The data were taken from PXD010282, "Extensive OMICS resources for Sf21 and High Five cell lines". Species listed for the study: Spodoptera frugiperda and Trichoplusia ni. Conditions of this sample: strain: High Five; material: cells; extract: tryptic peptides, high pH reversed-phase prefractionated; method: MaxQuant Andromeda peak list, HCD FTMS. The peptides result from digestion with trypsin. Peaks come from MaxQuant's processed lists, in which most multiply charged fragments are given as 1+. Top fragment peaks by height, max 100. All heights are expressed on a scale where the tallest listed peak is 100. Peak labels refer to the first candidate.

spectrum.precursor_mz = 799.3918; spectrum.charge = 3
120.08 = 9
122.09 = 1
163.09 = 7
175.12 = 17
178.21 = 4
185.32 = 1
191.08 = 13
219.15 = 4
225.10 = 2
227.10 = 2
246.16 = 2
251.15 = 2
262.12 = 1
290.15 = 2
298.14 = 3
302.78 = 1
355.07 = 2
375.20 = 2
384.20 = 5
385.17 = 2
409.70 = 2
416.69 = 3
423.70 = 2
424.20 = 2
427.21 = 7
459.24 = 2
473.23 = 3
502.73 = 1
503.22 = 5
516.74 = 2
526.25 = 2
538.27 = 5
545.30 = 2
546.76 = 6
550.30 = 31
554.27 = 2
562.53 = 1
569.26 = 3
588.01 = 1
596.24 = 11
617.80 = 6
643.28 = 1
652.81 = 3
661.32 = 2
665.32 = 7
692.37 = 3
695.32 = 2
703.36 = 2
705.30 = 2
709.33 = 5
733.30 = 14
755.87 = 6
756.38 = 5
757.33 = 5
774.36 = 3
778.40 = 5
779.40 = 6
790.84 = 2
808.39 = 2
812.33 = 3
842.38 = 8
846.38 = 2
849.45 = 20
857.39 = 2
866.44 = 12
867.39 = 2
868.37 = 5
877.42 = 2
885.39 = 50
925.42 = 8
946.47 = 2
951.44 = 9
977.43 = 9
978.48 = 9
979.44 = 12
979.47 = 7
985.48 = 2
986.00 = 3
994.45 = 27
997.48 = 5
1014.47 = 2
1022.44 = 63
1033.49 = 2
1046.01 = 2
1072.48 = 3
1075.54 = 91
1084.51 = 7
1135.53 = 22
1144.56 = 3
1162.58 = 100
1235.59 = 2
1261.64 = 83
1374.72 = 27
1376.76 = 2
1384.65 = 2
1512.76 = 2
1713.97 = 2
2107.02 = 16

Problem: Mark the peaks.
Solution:
y1 +R 175.12
y4 +FLD 550.30
y5 +D 665.32
y6 +L 778.40
y7 +A 849.45
y8 +E 978.48
y9 +P 1075.54
y9 2+ 538.27
y10 +S 1162.58
y11 +V 1261.64
y12 +L 1374.72
y13 2+ +H 756.38
y17 2+ 985.48
b1 +[Carbamyl]-F 191.08
b2 +V 290.15
b3 +H 427.21
b5 +SE 643.28
b6 +N 757.33
b7 +Q 885.39
b8 +H 1022.44
b9 +L 1135.53
b10 2+ +V 617.80
b11 2+ +S 661.32
b13 2+ +PE 774.36
b15 2+ +AL 866.44
b17 2+ +DF 997.48
b18 +L 2107.02
y10-H2O 1144.56
b7-H2O 867.39
b7-NH3 868.37
b8-H2O 2+ 502.73
b8-NH3 2+ 503.22
b11-NH3 2+ 652.81
a1 163.09
a7 857.39
a8 994.45
internal-HS 225.10
internal-PE 227.10
internal-HL 251.15
internal-PEA 298.14
internal-SPEA 385.17
internal-PEALD 526.25
F immonium 120.08

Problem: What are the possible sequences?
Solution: [Carbamyl]-FVHSENQHLVSPEALDFLDR
Est. probability: 0.90
Also possible: none close

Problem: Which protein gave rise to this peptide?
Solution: Casein kinase II subunit alpha (O76484, Spodoptera frugiperda), residues 284 to 303; number of other genes with the same peptide: 2.